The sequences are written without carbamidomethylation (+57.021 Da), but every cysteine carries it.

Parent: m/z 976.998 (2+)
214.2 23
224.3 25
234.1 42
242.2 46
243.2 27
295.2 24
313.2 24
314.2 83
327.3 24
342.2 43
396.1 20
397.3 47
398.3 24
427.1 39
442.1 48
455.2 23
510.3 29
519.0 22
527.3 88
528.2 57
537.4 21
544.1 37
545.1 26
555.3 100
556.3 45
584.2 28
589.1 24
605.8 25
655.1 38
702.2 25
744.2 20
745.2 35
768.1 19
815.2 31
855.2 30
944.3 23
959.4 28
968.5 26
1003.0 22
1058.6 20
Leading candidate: KLAEIPDEIEAAEFYSK
Confidence: 0.99
Mods: none; Elemental formula: C89H137N19O30; Matched intensity: 47%; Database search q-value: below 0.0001; Taxon: Bacillus subtilis; Observed mass: 1951.981 Da; Order taken from the database: K1-L2, P6-I9, A12-E13, S16-K17
Fragment annotation:
214.2 → a2
224.3 → b2-H2O
234.1 → y2
242.2 → b2
295.2 → b3-H2O
313.2 → b3
397.3 → y3
442.1 → b4
527.3 → a5 or y4-NH3
537.4 → b5-H2O
544.1 → y4
555.3 → b5
556.3 → b5 isotope
744.2 → y6
815.2 → y7
944.3 → y8

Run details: The sample was prepared from Bacillus subtilis subsp. subtilis NCIB 3610 = ATCC 6051 = DSM 10. The proteins had been digested by trypsin. The method of fragmentation was HCD. Fragment m/z values are accurate only to about 0.5.